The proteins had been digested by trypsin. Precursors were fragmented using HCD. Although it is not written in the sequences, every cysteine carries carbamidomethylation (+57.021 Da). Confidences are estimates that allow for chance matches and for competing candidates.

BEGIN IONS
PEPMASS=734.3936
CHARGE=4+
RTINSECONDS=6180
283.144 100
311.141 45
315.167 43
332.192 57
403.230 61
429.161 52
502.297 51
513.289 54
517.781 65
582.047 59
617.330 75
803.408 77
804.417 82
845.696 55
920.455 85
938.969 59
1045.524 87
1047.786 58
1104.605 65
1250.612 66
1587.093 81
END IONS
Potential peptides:
#1 WHPLASDLLAVALSNSTIELWDVANAK (confidence 0.90)
Monoisotopic mass: 2933.5287 Da | Share of listed intensity explained: 44% | Backbone bonds with an ion: 8 of 26 | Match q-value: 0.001 | Neutral mass: 2933.545 Da | Residues whose order the peaks leave open: W1-L8, L9-A10, V11-I18, E19-L20, N25-K27
Peak assignments:
315.167: y3-NH3
332.192: y3
403.230: y4
502.297: y5
617.330: y6
803.408: y7
920.455: b8
1045.524: y9
1104.605: b10